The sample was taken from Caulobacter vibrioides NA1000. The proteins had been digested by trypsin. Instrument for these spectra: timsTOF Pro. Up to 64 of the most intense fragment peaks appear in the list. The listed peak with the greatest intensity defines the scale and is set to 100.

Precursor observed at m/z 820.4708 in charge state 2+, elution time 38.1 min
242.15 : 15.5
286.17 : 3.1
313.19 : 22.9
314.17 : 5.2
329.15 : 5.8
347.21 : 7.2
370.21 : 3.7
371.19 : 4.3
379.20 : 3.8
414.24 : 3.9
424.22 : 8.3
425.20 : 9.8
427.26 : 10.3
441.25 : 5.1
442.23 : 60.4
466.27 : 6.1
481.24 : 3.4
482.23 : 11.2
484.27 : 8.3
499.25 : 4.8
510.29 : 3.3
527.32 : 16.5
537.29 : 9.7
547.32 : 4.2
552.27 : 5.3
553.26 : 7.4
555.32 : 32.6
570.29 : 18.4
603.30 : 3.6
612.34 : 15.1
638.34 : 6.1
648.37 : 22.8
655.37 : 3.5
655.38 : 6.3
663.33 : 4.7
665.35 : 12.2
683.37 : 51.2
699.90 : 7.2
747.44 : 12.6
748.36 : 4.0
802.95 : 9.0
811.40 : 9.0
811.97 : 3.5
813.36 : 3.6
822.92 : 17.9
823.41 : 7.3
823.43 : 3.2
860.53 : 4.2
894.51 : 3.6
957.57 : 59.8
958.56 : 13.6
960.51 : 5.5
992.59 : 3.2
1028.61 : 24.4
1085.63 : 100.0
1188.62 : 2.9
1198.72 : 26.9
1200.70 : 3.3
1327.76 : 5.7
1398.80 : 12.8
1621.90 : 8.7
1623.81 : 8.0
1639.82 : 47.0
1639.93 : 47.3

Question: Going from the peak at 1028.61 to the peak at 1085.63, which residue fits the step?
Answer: The residue mass of glycine (G) is 57.02, which matches the gap of 57.02.

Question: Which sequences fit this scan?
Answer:
#1 LQAEIGAPIVTTVATR | high, 99%

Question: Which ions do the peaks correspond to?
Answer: {"347.21": "y3", "547.32": "y5", "648.37": "y6", "747.44": "y7", "860.53": "y8", "957.57": "y9", "1028.61": "y10", "1085.63": "y11", "1198.72": "y12", "1327.76": "y13", "1398.80": "y14", "699.90": "y14^2", "242.15": "b2", "313.19": "b3", "442.23": "b4", "555.32": "b5", "612.34": "b6", "683.37": "b7", "655.38": "y13-H2O^2", "424.22": "b4-H2O", "425.20": "b4-NH3", "414.24": "a4", "527.32": "a5", "1639.93": "precursor", "314.17": "int(AEI)", "329.15": "int(QAE)", "371.19": "int(AEIG)"}

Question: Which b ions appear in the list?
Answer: b2, b3, b4, b5, b6 and b7.

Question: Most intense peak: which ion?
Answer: That peak, m/z 1085.63, is y11: the last 11 residues (GAPIVTTVATR), charge 1+.